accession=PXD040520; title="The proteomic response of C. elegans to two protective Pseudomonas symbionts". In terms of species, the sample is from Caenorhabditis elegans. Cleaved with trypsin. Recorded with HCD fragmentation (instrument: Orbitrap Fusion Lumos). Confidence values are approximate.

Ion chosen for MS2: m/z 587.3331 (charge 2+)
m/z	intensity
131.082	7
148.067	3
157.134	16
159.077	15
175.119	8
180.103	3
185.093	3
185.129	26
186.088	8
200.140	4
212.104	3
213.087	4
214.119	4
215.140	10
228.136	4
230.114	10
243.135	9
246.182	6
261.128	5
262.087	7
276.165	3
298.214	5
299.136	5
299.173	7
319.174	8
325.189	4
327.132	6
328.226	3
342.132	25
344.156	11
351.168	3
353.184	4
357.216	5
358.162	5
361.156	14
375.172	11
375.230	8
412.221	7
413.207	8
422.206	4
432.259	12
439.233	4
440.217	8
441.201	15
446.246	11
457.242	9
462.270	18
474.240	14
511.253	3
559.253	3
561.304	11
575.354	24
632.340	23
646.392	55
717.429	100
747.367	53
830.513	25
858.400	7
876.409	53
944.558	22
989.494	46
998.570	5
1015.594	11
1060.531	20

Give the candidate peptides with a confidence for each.
1) SAANLAALSVTR (high, 99%)

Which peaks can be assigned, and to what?
y1 = 175.119, y2 = 276.165, y4 = 462.270, y5 = 575.354, y6 = 646.392, y7 = 717.429, y8 = 830.513, y9 = 944.558, y10 = 1015.594, b2 = 159.077, b3 = 230.114, b4 = 344.156, b5 = 457.242, y10-NH3 = 998.570, b3-H2O = 212.104, b4-NH3 = 327.132, b5-H2O = 439.233, b5-NH3 = 440.217, b6-NH3 = 511.253, a2 = 131.082, int. AN = 186.088, int. NL-CO = 200.140, int. NL = 228.136, int. ANL = 299.173
Probable second peptide in the scan: LALEDAEIGSR/2 at m/z 587.31, with b2 = 185.129, b3 = 298.214, y3 = 319.174, y4 = 432.259, y5 = 561.304, y6 = 632.340, y7 = 747.367, y8 = 876.409, y9 = 989.494, y10 = 1060.531